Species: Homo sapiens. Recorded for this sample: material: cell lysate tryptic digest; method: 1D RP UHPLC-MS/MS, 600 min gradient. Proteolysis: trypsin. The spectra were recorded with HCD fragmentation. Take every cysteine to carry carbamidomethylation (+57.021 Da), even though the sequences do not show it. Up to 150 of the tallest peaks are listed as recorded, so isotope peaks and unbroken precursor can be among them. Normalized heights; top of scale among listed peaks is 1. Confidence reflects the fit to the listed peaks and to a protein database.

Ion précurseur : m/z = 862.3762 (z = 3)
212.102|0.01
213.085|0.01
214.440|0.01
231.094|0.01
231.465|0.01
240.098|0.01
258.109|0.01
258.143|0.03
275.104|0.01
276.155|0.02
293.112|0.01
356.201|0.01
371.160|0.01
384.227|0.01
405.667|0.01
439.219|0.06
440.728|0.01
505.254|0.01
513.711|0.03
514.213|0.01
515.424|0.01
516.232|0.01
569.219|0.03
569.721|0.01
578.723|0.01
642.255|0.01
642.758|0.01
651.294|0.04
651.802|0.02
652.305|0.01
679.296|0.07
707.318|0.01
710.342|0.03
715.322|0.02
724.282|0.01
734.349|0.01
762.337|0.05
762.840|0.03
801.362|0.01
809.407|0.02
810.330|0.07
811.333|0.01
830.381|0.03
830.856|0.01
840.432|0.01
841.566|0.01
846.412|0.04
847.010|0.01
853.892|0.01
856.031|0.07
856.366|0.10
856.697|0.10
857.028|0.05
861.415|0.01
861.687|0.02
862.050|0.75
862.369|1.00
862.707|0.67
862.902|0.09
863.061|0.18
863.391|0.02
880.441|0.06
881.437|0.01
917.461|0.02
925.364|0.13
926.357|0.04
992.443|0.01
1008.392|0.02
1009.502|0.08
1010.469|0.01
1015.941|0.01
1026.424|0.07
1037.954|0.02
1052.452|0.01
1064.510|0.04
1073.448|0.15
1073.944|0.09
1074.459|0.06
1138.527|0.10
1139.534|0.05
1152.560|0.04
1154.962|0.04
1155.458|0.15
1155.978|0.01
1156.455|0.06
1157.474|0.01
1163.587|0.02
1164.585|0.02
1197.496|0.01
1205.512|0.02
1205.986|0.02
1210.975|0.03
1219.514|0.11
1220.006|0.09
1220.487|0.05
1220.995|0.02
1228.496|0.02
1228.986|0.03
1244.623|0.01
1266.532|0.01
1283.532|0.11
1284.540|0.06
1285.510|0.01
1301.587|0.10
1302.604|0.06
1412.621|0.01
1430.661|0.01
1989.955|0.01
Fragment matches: y2 (276.155), y3 (439.219), y5 (710.342), y6 (809.407), y7 (880.441), y7++ (440.728), y8 (1009.502), y8++ (505.254), y9 (1138.527), y10 (1301.587), y10++ (651.294), y11++ (715.322), y13++ (830.381), b3 (356.201), b4 (516.232), b5 (679.296), b6 (810.330), b6++ (405.667), b7 (925.364), b8 (1026.424), b8++ (513.711), b9 (1155.458), b10 (1283.532), b10++ (642.255), b16++ (1015.941), b17++ (1073.448), b18++ (1154.962), b19++ (1219.514), y2-H2O (258.143), y11-NH3 (1412.621), y19-H2O++ (1205.512), y19-NH3++ (1205.986), b8-H2O (1008.392), b9-H2O++ (569.219), b19-NH3++ (1210.975), prec-H2O+++ (856.031), internal-EQ-H2O (240.098), internal-EQ (258.109), internal-YE-H2O (275.104), internal-YE (293.112), b8++ M+1 (514.213), b9-H2O++ M+1 (569.721), b10++ M+1 (642.758), b6 M+1 (811.333), prec-H2O+++ M+1 (856.366), prec-H2O+++ M+2 (856.697), prec-H2O+++ M+3 (857.028), y7 M+1 (881.437), b17++ M+1 (1073.944), y9 M+1 (1139.534), b9 M+1 (1156.455), b19++ M+1 (1220.006), b10 M+1 (1284.540)
Hits:
1) RAQCYMDTEQYEEAVRDYEK at M+1: 0.90
Mods: only the fixed ones
Monoisotopic mass: 2583.1006 Da
Share of listed intensity explained: 41%
Bond coverage: 17 of 19
Measured neutral mass: 2584.107 Da (M+1 peak)